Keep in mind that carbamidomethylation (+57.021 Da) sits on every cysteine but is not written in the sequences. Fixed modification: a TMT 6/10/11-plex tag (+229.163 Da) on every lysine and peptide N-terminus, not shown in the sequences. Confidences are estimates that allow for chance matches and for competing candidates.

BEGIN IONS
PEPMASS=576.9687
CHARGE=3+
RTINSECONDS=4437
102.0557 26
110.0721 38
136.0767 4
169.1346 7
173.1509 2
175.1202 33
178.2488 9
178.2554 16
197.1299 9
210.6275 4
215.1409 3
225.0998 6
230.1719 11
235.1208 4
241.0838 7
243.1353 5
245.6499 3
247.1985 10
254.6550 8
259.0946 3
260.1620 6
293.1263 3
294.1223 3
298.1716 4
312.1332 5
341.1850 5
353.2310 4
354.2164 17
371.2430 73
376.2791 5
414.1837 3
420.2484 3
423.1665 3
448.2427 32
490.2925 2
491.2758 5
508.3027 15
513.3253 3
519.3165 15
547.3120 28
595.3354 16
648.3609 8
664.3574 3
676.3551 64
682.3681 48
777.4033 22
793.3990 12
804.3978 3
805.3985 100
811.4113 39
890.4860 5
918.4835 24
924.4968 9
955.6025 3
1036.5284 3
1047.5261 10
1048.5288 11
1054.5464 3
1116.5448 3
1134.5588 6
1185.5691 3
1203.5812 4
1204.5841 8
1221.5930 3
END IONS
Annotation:
102.06,immonium E
110.07,immonium H
169.13,int(PV-CO)
175.12,y1
197.13,int(PV)
215.14,int(EL-CO)
225.10,int(SH)
230.17,cleaved tag
235.12,int(HP)
241.08,int(EE-H2O)
243.14,int(EL)
254.66,y4++
259.09,int(EE)
294.12,int(SSH-H2O)
298.17,y5++
312.13,int(SSH)
353.23,y3-H2O
354.22,y3-NH3
371.24,y3
420.25,a1
448.24,b1
490.29,y4-H2O
491.28,y4-NH3
508.30,y4
519.32,a2
547.31,b2
595.34,y5
648.36,a3
664.36,y6-H2O
676.36,b3
682.37,y6
777.40,a4
793.40,y7-H2O
805.40,b4
811.41,y7
890.49,a5
918.48,b5
924.50,y8
1047.53,b6
1048.53,b6 iso1
1116.54,b7-H2O
1134.56,b7
1203.58,b8-H2O
1221.59,b8
Ranked matches: {"W[Dioxidation]VEELESSHPVR": "90%"}
Monoisotopic mass: 1727.8682 Da | Intensity explained: 88% | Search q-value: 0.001

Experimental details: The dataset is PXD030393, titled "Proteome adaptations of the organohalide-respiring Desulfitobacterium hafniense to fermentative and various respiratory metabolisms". Taxonomy: Desulfitobacterium hafniense DCB-2. Conditions of this sample: strain: DCB-2; material: cells; extract: OFF-Gel peptide fraction; fraction: 03. Proteins were subjected to digestion with trypsin. The peptide ions were fragmented by HCD; the mass spectrometer was Orbitrap Fusion Lumos.